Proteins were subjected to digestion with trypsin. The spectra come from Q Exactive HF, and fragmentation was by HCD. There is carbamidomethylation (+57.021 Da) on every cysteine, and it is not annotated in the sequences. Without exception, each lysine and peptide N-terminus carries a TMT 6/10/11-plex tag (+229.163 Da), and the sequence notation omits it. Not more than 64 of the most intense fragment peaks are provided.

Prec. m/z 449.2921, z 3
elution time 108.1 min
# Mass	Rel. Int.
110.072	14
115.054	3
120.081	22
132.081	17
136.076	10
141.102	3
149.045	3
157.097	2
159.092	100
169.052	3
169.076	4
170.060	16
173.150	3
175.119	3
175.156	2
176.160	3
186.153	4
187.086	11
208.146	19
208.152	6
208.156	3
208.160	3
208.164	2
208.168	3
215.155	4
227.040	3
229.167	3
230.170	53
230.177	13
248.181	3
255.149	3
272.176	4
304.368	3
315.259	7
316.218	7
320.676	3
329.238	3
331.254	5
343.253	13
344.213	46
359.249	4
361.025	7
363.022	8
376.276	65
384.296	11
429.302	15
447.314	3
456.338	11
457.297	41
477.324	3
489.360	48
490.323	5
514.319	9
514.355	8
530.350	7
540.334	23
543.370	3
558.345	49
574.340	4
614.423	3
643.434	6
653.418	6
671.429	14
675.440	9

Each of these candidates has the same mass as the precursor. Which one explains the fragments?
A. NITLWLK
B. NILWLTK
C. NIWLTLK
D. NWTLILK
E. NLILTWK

Choose A, NITLWLK. Matching b and y ions: 7 for A, 4 for B, 4 for C, 3 for D and 3 for E.

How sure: 99%
Marked peaks: 159.092 [imm(W)]; 230.170 [whole tag]; 316.218 [a1]; 344.213 [b1]; 359.249 [y1-NH3]; 376.276 [y1]; 429.302 [a2]; 457.297 [b2]; 489.360 [y2]; 530.350 [a3]; 540.334 [b3-H2O]; 558.345 [b3]; 643.434 [a4]; 653.418 [b4-H2O]; 671.429 [b4]; 675.440 [y3]